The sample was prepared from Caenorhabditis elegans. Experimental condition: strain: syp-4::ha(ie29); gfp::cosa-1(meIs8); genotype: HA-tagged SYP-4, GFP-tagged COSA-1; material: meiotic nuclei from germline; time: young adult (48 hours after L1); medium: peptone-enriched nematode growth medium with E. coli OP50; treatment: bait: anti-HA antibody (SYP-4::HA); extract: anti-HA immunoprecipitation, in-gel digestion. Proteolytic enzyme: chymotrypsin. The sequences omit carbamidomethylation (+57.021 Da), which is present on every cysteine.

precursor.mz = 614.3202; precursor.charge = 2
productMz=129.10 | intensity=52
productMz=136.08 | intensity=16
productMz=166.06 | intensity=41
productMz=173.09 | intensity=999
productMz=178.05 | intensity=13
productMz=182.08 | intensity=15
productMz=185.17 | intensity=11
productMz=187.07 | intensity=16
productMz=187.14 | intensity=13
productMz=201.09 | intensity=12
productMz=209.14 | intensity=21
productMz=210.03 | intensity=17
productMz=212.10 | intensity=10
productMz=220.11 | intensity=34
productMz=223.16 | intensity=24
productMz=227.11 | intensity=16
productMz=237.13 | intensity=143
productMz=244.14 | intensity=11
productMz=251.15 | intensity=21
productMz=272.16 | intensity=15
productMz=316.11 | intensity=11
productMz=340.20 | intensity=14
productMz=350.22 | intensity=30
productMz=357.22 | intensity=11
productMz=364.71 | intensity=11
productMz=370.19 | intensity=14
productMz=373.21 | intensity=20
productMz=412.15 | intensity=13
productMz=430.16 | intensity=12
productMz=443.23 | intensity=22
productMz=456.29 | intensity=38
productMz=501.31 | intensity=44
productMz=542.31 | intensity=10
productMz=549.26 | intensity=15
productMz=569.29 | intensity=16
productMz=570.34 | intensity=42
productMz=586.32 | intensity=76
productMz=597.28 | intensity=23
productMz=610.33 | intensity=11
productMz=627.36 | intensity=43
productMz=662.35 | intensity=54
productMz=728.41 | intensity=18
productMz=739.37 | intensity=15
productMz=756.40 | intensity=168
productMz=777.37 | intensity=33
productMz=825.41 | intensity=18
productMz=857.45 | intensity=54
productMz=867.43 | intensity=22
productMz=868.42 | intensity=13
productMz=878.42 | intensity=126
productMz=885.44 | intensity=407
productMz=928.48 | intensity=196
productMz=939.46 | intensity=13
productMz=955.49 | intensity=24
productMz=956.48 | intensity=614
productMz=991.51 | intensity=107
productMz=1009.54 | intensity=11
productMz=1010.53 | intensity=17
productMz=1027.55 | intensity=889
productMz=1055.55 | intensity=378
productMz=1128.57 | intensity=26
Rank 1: SRIVNGEEAVPG - 0.99
Modifications: none
Elemental formula: C51H86N16O19
Error: +0.3 ppm
Intensity explained: 79%
Protein match: Chymotrypsinogen A (P00766)
Protein positions: 14-25
Species: Bos taurus
Neutral mass: 1226.626 Da
Termini: one end was not made by the enzyme
Residues whose order the peaks leave open: S1-R2, P11-G12
Fragment annotation:
173.09,y2
272.16,y3
244.14,b2
357.22,b3
456.29,b4
570.34,b5
627.36,b6
756.40,b7
885.44,b8
443.23,b8++
956.48,b9
1055.55,b10
227.11,b2-NH3
340.20,b3-NH3
610.33,b6-NH3
739.37,b7-NH3
370.19,b7-NH3++
867.43,b8-H2O
868.42,b8-NH3
939.46,b9-NH3
728.41,a7
857.45,a8
928.48,a9
1027.55,a10
187.07,int. GE
201.09,int. EA
316.11,int. GEE
430.16,int. NGEE